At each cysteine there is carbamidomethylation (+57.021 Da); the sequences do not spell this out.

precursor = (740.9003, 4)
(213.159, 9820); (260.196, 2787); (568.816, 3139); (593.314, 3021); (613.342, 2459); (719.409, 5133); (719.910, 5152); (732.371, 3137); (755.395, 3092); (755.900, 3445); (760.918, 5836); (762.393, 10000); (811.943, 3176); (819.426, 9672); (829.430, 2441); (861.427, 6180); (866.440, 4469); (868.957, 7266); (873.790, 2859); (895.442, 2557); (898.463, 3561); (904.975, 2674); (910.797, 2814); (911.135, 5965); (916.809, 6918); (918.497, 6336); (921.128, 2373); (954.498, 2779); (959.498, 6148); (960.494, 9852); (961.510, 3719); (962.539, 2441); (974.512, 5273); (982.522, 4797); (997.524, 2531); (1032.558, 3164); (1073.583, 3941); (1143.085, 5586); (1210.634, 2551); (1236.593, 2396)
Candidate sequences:
* VLEDGKQQVQVVGLQEHLVNSADDVIK (99%)
PTMs: none; Chemical formula: C128H214N36O44; Theoretical neutral mass: 2959.5615 Da; Cleavages seen: 13 of 26; Protein match: Kinesin-like protein KIF2C (KIF2C, Q99661); Protein positions: 421-447
Marked peaks:
(213.159, 9820) b_2; (260.196, 2787) y_2; (568.816, 3139) none; (593.314, 3021) none; (613.342, 2459) none; (719.409, 5133) none; (719.910, 5152) none; (732.371, 3137) none; (755.395, 3092) none; (755.900, 3445) none; (760.918, 5836) none; (762.393, 10000) none; (811.943, 3176) none; (819.426, 9672) y_15(2+); (829.430, 2441) none; (861.427, 6180) y_8; (866.440, 4469) none; (868.957, 7266) y_16(2+); (873.790, 2859) y_24(3+); (895.442, 2557) none; (898.463, 3561) b_8; (904.975, 2674) none; (910.797, 2814) none; (911.135, 5965) none; (916.809, 6918) y_25(3+); (918.497, 6336) y_17(2+); (921.128, 2373) none; (954.498, 2779) y_26(3+); (959.498, 6148) none; (960.494, 9852) y_9; (961.510, 3719) none; (962.539, 2441) none; (974.512, 5273) none; (982.522, 4797) y_18(2+); (997.524, 2531) b_9; (1032.558, 3164) none; (1073.583, 3941) y_10; (1143.085, 5586) none; (1210.634, 2551) y_11; (1236.593, 2396) none

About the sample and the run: Organism(s): Homo sapiens. Sample details: strain: LoVo. Proteins were subjected to digestion with trypsin. The fragments were produced by HCD.